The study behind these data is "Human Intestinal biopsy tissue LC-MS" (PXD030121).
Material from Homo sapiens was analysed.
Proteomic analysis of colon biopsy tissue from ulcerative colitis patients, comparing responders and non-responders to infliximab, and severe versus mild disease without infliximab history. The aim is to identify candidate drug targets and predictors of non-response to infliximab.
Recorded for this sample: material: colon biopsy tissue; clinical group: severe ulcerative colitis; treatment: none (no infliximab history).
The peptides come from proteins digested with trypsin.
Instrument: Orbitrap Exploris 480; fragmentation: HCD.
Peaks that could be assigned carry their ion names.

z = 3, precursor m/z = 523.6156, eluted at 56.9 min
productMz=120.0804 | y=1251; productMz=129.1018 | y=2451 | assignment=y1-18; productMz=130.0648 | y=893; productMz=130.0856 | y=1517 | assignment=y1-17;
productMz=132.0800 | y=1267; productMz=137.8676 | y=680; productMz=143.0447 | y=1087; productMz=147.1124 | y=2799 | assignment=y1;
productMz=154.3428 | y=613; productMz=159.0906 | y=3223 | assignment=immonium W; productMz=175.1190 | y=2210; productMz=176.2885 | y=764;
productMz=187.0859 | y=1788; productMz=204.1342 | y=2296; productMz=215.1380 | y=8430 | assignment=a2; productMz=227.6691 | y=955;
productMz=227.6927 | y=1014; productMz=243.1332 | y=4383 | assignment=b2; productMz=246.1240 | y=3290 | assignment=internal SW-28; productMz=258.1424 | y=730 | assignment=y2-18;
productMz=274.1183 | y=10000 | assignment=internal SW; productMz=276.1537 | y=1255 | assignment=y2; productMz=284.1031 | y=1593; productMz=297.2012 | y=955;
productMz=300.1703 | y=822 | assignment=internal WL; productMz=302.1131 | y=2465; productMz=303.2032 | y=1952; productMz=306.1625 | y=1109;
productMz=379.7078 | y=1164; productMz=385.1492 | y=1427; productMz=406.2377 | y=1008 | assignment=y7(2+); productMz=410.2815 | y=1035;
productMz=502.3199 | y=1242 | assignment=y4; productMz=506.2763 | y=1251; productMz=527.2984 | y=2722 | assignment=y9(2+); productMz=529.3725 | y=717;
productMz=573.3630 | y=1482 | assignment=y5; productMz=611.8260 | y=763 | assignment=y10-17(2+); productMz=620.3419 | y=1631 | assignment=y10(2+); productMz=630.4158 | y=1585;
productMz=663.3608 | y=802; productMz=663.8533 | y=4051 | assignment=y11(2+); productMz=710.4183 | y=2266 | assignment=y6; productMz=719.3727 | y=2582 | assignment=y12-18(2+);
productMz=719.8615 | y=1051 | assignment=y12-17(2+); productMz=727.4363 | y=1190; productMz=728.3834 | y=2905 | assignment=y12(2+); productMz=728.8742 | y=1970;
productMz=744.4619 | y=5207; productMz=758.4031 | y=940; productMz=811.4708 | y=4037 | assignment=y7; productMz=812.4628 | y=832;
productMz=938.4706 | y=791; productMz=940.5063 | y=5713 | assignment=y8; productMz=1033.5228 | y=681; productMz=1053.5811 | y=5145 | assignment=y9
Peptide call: IESWLETHALLEK (99%)
Chemical formula: C72H113N17O22
Monoisotopic mass: 1567.8246 Da
Precursor mass error: +0.2 ppm
Intensity explained: 64%
Bonds covered: 11 of 12
Further peaks fit a co-eluting peptide: DWNTLIVGK (2+), giving y2 at 204.13; b2 at 302.11; y3 at 303.20; y5 at 529.37; y6 at 630.42; y7 at 744.46